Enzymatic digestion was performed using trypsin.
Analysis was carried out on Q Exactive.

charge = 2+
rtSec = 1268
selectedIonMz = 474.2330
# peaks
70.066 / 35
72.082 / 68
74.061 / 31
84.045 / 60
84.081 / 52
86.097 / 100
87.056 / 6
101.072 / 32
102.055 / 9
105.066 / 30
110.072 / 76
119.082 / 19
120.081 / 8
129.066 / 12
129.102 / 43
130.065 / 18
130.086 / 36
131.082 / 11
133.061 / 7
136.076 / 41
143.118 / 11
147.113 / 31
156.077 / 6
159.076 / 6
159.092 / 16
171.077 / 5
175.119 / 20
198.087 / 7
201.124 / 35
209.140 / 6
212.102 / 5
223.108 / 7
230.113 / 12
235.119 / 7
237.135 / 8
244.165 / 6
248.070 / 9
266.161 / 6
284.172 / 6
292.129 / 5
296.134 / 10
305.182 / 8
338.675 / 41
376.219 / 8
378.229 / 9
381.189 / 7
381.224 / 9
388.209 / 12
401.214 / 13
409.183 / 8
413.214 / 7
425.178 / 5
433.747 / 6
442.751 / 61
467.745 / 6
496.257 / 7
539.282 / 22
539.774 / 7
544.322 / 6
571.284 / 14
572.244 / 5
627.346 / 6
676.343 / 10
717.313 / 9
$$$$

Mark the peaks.
y(1) +K 147.113; y(3) +SA 305.182; y(4) +A 376.219; y(5) +Y 539.282; y(6) +H 676.343; y(6)^2 338.675; y(7)^2 +V 388.209; b(4) 409.183; b(5) +Y 572.244; y(1)-H2O 129.102; y(1)-NH3 130.086; y(2)-NH3 201.124; a(4) 381.189; internal ASA-H2O 212.102; internal ASA 230.113; immonium V 72.082; immonium K-NH3 84.081; immonium H 110.072; immonium Y 136.076

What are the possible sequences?
GDVHYASAK
Confidence in the match: very high, 99%

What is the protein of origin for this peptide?
C-1-tetrahydrofolate synthase, cytoplasmic (MTHFD1, A0A671XDP8), residues 253 to 261.

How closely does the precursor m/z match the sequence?
Calculation gives m/z 474.2327, hence an error of +0.6 ppm.

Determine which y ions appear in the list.
y1, y3, y4, y5, y6 and y7.

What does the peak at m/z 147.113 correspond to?
Peak m/z 147.113 -> y(1): the last residue (K), charge 1+.